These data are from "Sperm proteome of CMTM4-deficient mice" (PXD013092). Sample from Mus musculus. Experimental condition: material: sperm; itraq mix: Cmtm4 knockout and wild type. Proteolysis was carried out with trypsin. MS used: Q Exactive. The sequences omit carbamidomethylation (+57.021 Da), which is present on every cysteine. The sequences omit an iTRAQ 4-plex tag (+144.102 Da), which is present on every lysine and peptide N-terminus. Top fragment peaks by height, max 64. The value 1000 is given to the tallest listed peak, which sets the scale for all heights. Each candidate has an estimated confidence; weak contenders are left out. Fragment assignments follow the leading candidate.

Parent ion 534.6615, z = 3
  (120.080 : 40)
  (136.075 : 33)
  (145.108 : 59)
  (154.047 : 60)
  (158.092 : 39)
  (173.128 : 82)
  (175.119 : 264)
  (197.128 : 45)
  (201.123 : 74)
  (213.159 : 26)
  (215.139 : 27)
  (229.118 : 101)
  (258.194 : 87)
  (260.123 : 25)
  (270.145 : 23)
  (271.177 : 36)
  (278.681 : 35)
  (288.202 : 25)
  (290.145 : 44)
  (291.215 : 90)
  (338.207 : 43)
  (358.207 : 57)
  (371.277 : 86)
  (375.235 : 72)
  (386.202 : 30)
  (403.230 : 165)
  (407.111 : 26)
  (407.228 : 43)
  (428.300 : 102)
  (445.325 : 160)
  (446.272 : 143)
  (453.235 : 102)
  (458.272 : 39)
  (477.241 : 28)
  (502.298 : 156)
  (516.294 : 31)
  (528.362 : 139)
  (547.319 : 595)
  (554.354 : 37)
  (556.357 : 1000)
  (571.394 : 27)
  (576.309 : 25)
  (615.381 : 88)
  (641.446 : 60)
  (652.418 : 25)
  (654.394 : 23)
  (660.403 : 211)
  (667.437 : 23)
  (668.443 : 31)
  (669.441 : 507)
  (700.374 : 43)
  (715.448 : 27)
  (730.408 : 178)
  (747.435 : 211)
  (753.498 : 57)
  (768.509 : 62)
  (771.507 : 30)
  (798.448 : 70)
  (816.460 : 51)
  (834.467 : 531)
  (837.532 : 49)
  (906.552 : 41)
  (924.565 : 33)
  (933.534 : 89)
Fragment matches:
m/z 175.12: y1 +R
m/z 288.20: y2 +L
m/z 375.24: y3 +S
m/z 446.27: y4 +A
m/z 547.32: y5 +T
m/z 660.40: y6 +I
m/z 747.44: y7 +S
m/z 834.47: y8 +S
m/z 933.53: y9 +V
m/z 258.19: b1 +L
m/z 371.28: b2 +I
m/z 428.30: b3 +G
m/z 556.36: b4 +Q
m/z 669.44: b5 +I
m/z 768.51: b6 +V
m/z 158.09: y1-NH3
m/z 271.18: y2-NH3
m/z 358.21: y3-NH3
m/z 730.41: y7-NH3
m/z 816.46: y8-H2O
m/z 652.42: b5-NH3
m/z 837.53: b7-H2O
m/z 924.57: b8-H2O
m/z 528.36: a4
m/z 641.45: a5
m/z 173.13: SI-CO internal
m/z 197.13: IT-H2O internal
m/z 201.12: SI internal
m/z 213.16: IV internal
m/z 215.14: IT internal
m/z 260.12: TAS internal
m/z 145.11: intact tag
Peptide matches:
* LIGQIVSSITASLR [99%]
Chemical formula: C68[13C]3H128N19[15N]O21
Matched intensity: 74%
Backbone bonds with an ion: 13 of 13
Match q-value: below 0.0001
Residues the ladder does not order: none